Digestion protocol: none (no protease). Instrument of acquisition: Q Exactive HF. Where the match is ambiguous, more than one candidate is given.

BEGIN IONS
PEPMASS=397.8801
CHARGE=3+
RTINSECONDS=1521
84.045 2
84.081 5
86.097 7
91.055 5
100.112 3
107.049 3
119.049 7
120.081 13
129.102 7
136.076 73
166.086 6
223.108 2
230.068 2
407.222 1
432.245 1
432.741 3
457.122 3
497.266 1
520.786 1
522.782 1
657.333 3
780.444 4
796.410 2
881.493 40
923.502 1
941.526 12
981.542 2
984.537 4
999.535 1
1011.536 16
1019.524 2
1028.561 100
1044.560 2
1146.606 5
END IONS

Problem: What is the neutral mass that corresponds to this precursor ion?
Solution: Evaluating 3 × (m/z − 1.00728) gives 1190.618 Da.

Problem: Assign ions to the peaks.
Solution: y1 at 166.086, y5 at 657.333, y6(2+) at 407.222, y7 at 941.526, y8 at 1028.561, y6-NH3 at 796.410, y8-NH3 at 1011.536, a2 at 223.108, imm K-NH3 at 84.081, imm F at 120.081, imm Y at 136.076

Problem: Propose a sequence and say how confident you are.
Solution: YSKRFRSTF 99%

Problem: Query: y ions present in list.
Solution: y1, y5, y6, y7 and y8.

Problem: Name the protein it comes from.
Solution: Carbohydrate sulfotransferase 15 (CHST15, Q7LFX5), residues 221 to 229.

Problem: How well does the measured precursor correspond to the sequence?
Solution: The theoretical value, m/z 397.8805, yields a relative error of -1.0 ppm.